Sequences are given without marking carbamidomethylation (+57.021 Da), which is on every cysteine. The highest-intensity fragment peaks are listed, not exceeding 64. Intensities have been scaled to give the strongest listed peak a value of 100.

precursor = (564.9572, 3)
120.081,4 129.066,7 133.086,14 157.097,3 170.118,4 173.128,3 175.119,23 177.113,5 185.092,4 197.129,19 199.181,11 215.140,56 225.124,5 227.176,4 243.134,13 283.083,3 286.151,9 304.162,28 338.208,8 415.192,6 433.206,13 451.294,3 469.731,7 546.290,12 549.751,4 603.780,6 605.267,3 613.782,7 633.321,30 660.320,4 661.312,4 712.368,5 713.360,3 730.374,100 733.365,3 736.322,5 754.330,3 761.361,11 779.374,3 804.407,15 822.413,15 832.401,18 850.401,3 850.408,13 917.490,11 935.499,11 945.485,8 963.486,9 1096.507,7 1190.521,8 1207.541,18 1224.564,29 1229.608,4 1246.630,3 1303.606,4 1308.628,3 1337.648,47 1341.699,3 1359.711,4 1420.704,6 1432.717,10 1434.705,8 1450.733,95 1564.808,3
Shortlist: not identified
Observed mass: 1691.850 Da

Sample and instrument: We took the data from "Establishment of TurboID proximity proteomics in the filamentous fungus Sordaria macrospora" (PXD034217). Biological source: Sordaria macrospora. Conditions of this sample: material: mycelium; medium: Sordaria Westergaard's medium with 50 nM biotin and 40 mg/L arginine; time: 4 days growth; treatment: biotin boost 10 µM, 30 min; extract: biotin affinity purification (Strep-Tactin). The digestion used trypsin. For these measurements the instrument was Q Exactive HF. Fragment peaks have been charge-reduced to 1+ wherever their charge could be determined.